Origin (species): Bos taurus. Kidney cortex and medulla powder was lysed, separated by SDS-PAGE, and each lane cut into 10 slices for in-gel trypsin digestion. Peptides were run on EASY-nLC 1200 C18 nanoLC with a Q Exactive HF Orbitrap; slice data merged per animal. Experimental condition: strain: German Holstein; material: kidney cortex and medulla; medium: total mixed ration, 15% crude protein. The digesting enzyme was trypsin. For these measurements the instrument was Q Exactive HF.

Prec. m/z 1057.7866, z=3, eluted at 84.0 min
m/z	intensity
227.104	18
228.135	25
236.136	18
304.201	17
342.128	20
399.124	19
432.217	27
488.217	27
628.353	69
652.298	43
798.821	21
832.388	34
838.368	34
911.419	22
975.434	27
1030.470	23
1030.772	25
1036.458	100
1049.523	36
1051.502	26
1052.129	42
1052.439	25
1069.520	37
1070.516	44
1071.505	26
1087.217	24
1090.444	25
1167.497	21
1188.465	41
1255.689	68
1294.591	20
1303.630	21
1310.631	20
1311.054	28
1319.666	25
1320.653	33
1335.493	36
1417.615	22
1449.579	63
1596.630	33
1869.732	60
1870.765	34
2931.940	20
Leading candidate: WN[Ammonia-loss]DYDRPEEFNFASDVLDHWTQM[Oxidation]EK
Probability correct: 30%
Could also be: another sequence or form, probability 70%
Neutral mass: 3170.338 Da
Identified fragments:
227.104	18	?
228.135	25	?
236.136	18	?
304.201	17	?
342.128	20	?
399.124	19	b_3
432.217	27	?
488.217	27	y_7++
628.353	69	?
652.298	43	y_5
798.821	21	b_12++
832.388	34	?
838.368	34	y_6
911.419	22	?
975.434	27	y_7
1030.470	23	?
1030.772	25	?
1036.458	100	parent-CH4SO+++
1049.523	36	?
1051.502	26	?
1052.129	42	parent-NH3+++
1052.439	25	?
1069.520	37	?
1070.516	44	?
1071.505	26	?
1087.217	24	?
1090.444	25	y_8
1167.497	21	b_19++
1188.465	41	b_9
1255.689	68	?
1294.591	20	?
1303.630	21	?
1310.631	20	?
1311.054	28	b_21++
1319.666	25	?
1320.653	33	?
1335.493	36	?
1417.615	22	y_11
1449.579	63	b_11
1596.630	33	b_12
1869.732	60	b_15
1870.765	34	?
2931.940	20	?